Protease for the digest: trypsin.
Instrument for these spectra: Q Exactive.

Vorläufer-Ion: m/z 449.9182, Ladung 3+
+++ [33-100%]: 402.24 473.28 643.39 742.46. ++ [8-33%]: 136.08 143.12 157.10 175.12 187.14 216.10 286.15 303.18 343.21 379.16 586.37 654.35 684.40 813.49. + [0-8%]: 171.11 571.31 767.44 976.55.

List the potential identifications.
* GVTNYAVGLAVQR (0.99)

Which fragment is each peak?
473.28,y4+
643.39,y6+
402.24,y3+
742.46,y7+
175.12,y1+
216.10,internal TN
143.12,internal AV-CO
303.18,y2+
813.49,y8+
586.37,y5+
286.15,y2-NH3+
136.08,imm(Y)
379.16,internal TNY
157.10,b2+
171.11,internal AV
976.55,y9+

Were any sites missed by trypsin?
Count: 0.

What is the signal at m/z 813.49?
At m/z 813.49 the ion is y8+, which denotes the last 8 residues (AVGLAVQR), charge 1+.